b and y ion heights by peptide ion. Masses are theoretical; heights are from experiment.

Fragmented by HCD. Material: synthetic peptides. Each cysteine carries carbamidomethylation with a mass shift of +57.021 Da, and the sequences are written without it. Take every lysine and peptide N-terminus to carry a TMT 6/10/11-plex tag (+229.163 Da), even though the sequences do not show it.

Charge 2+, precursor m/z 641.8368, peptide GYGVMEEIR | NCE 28
	288.203   9999 y2
	995.471   7997 b7
	996.482   3701 y8
	175.119   2900 y1
	866.428   2700 b6
	606.345   2099 b4
	417.246   1600 y3
	737.385   1200 b5
	1108.555   1200 b8
	833.419   800 y7
	287.192   700 b1
	450.255   700 b2
	507.276   500 b3
	677.329   400 y5
	546.288   100 y4

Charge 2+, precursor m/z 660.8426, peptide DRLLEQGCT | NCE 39
	428.758   9999 b5²⁺
	345.197   5888 b1
	280.096   5668 y2
	492.787   5444 b6²⁺
	521.298   3889 b7²⁺
	120.066   2888 y1
	364.237   2778 b4²⁺
	856.509   2778 b5
	601.313   2333 b8²⁺
	501.298   2221 b2
	976.488   1333 y8
	727.466   1000 b4
	984.568   1000 b6
	614.382   889 b3
	1041.589   889 b7
	337.118   444 y3
	465.176   444 y4

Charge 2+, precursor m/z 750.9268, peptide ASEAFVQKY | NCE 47
	517.282   9999 b3
	588.319   9101 b4
	735.387   4499 b5
	301.207   3701 b1
	388.239   3200 b2
	539.339   1600 y2
	834.456   900 b6
	667.398   800 y3
	766.466   500 y4
	962.514   300 b7
	913.534   200 y5
	984.572   200 y6

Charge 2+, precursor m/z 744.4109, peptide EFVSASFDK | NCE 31
	376.276   9999 y1
	1112.546   7900 b8
	883.472   6298 y6
	359.213   4599 b1
	605.350   4599 b3
	506.281   4099 b2
	1129.609   3999 y8
	725.403   3300 y4
	982.541   2900 y7
	692.382   2500 b4
	763.419   2300 b5
	796.440   1999 y5
	491.303   1600 y2
	850.451   1400 b6
	638.371   1200 y3
	997.519   600 b7

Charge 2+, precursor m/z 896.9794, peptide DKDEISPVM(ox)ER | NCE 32
	817.482   9999 b3
	724.884   8105 y10²⁺
	175.119   6738 y1
	976.477   4736 y8
	946.525   3684 b4
	1146.641   2632 b6
	671.885   2315 b8²⁺
	847.434   2315 y7
	1059.609   2315 b5
	345.197   1684 b1
	647.318   1263 y5
	809.924   1263 b10²⁺
	573.824   1158 b6²⁺
	734.350   1158 y6
	1618.840   1158 b10
	1342.762   947 b8
	304.162   632 y2
	702.455   632 b2
	530.308   526 b5²⁺
	745.402   526 b9²⁺

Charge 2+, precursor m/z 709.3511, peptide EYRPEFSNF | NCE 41
	359.213   9999 b1
	1059.489   7948 y8
	452.740   7436 b5²⁺
	522.276   7177 b2
	740.325   3076 y6
	626.812   2820 b8²⁺
	166.086   2563 y1
	569.790   2051 b7²⁺
	280.129   1538 y2
	678.377   1538 b3
	896.426   1538 y7
	904.473   1282 b5
	367.161   769 y3
	388.219   769 b4²⁺
	514.230   513 y4
	526.274   513 b6²⁺
	1138.573   513 b7
	775.430   256 b4

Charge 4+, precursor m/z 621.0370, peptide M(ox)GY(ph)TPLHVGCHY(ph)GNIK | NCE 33
	376.276   9999 y1
	660.424   5600 y4
	678.820   4899 y9²⁺
	629.286   4699 y8²⁺
	747.350   3899 y10²⁺
	498.569   3701 y10³⁺
	489.360   3601 y2
	607.908   3501 b12³⁺
	664.929   2700 b14³⁺
	778.304   2500 b4
	563.254   2099 b7²⁺
	988.441   2099 b6
	603.403   1800 y3
	526.898   1600 b11³⁺
	612.788   1600 b8²⁺
	903.454   1500 y5
	721.314   1400 b10²⁺
	626.915   1300 b13³⁺
	520.760   1200 y6²⁺
	789.843   1200 b11²⁺
	803.892   1000 y11²⁺
	702.624   800 b15³⁺
	602.297   700 y13³⁺
	852.418   700 y12²⁺
	568.615   600 y12³⁺
	677.257   600 b3
	702.314   600 y15³⁺
	434.227   500 b2

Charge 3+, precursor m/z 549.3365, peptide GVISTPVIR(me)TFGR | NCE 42
	175.119   9999 y1
	386.260   9599 b2
	687.424   8598 b5
	586.376   7997 b4
	499.344   5898 b3
	480.257   5400 y4
	480.293   3601 y8²⁺
	287.192   3100 b1
	630.875   2300 y11²⁺
	379.209   1999 y3
	680.409   1999 y12²⁺
	574.333   1600 y10²⁺
	736.445   1600 b12²⁺
	232.140   1300 y2
	883.545   1200 b7
	530.817   900 y9²⁺
	959.578   700 y8

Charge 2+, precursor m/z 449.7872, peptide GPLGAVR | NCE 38
	175.119   9999 y1
	625.387   9901 b5
	554.350   6201 b4
	287.192   2199 b1
	724.456   2099 b6
	612.383   1800 y6
	497.328   1300 b3
	402.246   900 y4
	515.330   400 y5
	274.187   300 y2
	384.244   300 b2
	306.695   200 y6²⁺
	345.224   200 y3

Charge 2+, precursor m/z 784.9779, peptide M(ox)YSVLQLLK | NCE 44
	376.276   9999 y1
	489.360   5600 y2
	602.444   3798 y3
	730.502   2199 y4
	377.206   1800 b1
	843.586   1700 y5
	627.301   800 b3
	726.369   800 b4
	942.655   700 y6
	1029.687   700 y7
	1192.750   600 y8
	540.269   400 b2
	839.453   300 b5
	967.512   300 b6

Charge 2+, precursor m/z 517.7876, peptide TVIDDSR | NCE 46
	262.151   9999 y2
	175.119   4199 y1
	331.218   2600 b1
	430.286   2199 b2
	377.178   1500 y3
	658.397   1200 b4
	773.424   800 b5
	543.370   600 b3
	492.205   200 y4
	605.289   200 y5
	704.357   200 y6

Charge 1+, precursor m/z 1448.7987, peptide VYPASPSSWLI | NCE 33
	492.302   9999 b2
	747.424   6601 b5
	329.239   6098 b1
	660.392   3999 b4
	1018.541   2099 b8
	702.382   1800 y6
	1204.620   1800 b9
	1317.704   1700 b10
	957.504   1600 y9
	1120.567   1300 y10
	931.509   1100 b7
	589.355   800 b3
	789.414   500 y7

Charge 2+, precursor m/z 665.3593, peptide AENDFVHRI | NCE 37
	659.320   9999 b4
	671.399   6498 y5
	905.457   4599 b6
	806.388   4299 b5
	599.812   2400 b8²⁺
	301.207   1600 b1
	430.250   1500 b2
	288.203   1200 y2
	900.469   1200 y7
	425.262   1000 y3
	521.761   900 b7²⁺
	1042.516   900 b7
	1029.511   700 y8
	544.293   600 b3
	786.426   500 y6
	524.330   300 y4